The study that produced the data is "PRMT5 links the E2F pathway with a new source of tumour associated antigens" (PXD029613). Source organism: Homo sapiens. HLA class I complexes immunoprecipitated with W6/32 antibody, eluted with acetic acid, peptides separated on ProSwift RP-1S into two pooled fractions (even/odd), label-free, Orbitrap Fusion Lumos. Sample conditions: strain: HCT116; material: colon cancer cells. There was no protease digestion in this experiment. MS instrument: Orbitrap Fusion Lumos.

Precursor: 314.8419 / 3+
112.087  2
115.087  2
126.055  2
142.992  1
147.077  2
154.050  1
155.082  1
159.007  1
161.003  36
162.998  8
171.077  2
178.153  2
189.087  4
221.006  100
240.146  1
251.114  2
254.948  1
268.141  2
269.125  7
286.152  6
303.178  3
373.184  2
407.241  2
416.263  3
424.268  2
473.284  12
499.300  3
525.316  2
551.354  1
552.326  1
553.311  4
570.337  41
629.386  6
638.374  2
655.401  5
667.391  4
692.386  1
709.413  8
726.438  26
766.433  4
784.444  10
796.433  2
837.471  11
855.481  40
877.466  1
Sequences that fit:
1. SERPGLRGA [99%]
Modified residues: none | Molecular formula: C38H67N15O13 | Theoretical neutral mass: 941.5043 Da | Error: -0.4 ppm | Share of listed intensity explained: 44% | Protein: Dynactin subunit 1 (DCTN1, Q14203) | Residues: 637-645 | Residues whose order the peaks leave open: G8-A9
Peak identities:
y6: 570.337
y8: 855.481
y7: 726.438
y5: 473.284
y8-H2O: 837.471
y7-NH3: 709.413
y3-NH3: 286.152
y6-NH3: 553.311
a2: 189.087
y3: 303.178
y4: 416.263
b3: 373.184
y2: 147.077
immonium R-NH3: 112.087
int(RPGL): 424.268
int(PG): 155.082